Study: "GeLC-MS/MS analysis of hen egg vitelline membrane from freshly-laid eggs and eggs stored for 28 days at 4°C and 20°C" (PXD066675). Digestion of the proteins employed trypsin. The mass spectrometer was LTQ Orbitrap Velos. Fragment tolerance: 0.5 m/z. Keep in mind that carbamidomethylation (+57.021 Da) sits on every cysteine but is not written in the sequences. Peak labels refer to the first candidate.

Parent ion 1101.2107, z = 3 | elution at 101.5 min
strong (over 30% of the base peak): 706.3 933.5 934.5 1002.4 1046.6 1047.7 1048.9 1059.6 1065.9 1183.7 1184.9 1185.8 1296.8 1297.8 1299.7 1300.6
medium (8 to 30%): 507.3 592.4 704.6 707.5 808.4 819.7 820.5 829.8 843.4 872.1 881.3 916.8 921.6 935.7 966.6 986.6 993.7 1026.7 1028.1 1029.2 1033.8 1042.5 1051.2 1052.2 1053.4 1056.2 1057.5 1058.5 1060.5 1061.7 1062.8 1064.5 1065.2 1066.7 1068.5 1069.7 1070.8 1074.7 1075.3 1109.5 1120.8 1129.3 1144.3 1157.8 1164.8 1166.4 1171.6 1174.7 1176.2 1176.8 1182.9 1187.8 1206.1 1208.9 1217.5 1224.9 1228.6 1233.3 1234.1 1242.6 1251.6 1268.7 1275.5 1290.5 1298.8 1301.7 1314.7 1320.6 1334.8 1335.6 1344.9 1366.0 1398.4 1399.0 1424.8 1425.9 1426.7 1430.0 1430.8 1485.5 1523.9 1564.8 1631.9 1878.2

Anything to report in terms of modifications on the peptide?
No, nothing to report.

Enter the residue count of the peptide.
The peptide is 30 residues long.

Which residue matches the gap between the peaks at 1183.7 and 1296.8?
The spacing comes out at 113.1. That corresponds to leucine or isoleucine (L/I), residue mass 113.1.

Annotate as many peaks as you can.
507.3 = y4; 706.3 = y6 +AQ; 933.5 = y8 +NL; 1046.6 = y9 +L; 1183.7 = y10 +H; 1296.8 = y11 +L; 1424.8 = y12 +Q; 1523.9 = y13 +V; 1002.4 = y18^2; 1059.6 = y19^2 +D; 1251.6 = y22^2 +ERV; 1430.0 = y26^2; 1299.7 = b12; 1631.9 = b16; 1398.4 = b26^2; 1068.5 = b10-17; 1176.2 = b22-18^2; 1233.3 = b23-18^2; 1057.5 = a10; 934.5 = y8 13C; 1047.7 = y9 13C; 1184.9 = y10 13C; 1297.8 = y11 13C; 1300.6 = b12 13C; 1425.9 = y12 13C

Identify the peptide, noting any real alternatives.
EQSVEGAVERVDSSGTFVQLHLNLAQTACR [very high, 99%]